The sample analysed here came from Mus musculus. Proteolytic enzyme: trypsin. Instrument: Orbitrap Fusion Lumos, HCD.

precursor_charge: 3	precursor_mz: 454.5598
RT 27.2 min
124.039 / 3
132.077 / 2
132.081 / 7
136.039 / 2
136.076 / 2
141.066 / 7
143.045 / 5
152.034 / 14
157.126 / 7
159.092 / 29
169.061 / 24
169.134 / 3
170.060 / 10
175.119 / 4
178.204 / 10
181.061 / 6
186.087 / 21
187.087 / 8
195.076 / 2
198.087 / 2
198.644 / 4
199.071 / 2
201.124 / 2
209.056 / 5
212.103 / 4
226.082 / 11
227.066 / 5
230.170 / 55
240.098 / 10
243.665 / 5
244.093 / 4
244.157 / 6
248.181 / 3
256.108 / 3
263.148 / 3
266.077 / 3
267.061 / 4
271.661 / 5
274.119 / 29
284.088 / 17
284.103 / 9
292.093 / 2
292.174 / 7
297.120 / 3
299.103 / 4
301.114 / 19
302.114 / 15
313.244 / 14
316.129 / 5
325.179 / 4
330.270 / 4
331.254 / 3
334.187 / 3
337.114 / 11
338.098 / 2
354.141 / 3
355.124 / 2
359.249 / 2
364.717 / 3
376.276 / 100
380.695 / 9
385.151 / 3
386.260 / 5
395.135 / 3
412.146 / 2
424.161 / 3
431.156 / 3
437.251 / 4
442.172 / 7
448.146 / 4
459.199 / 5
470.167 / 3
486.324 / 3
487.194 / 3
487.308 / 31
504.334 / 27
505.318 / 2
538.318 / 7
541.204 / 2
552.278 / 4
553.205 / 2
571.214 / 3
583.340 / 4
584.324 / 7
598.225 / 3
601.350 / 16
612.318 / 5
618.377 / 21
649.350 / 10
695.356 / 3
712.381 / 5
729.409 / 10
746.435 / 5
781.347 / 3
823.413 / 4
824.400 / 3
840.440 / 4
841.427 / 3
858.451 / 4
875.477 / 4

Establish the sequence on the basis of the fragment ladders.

The 3+ precursor ion, m/z 454.5598, has neutral mass 1360.658 Da.

y fragments, read from the C-terminus, starting with one water and one proton (19.018):
y1 376.276: +357.258 = K(+229.16)
y2 504.334: +128.058 = Q
y3 618.377: +114.043 = N
y4 746.435: +128.058 = Q
y5 875.477: +129.042 = E
From the last y ion to the intact peptide (MH+): 486.19 = a gap, not read here

In the b series, reading runs from the N-terminus and begins at a proton (1.007):
b2 186.087: +185.080 = a gap that could be A + N, or G + Q
b3 301.114: +115.027 = D
b4 487.194: +186.080 = W

What the steps support is <gap 185.080>DWEQNQK[TMT6plex]; they leave the rest open.

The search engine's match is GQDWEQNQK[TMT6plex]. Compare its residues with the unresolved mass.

The gap of 185.080 is GQ, calculated 185.080.
Calculated mass 1360.657 Da; observed 1360.658 Da.

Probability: 99%
What each peak is: 376.276 y1 | 230.170 intact tag | 487.308 y2-NH3 | 274.119 int. DW-CO | 159.092 Imm-W | 504.334 y2 | 169.061 b2-NH3 | 618.377 y3 | 186.087 b2 | 301.114 b3 | 284.088 b3-NH3 | 601.350 y3-NH3 | 302.114 int. DW | 729.409 y4-NH3 | 244.157 y2-NH3++ | 746.435 y4 | 459.199 a4 | 316.129 int. WE | 244.093 int. QD | 858.451 y5-NH3 | 875.477 y5 | 431.156 int. DWE | 487.194 b4 | 470.167 b4-NH3 | 486.324 y2-H2O | 598.225 b5-H2O | 359.249 y1-NH3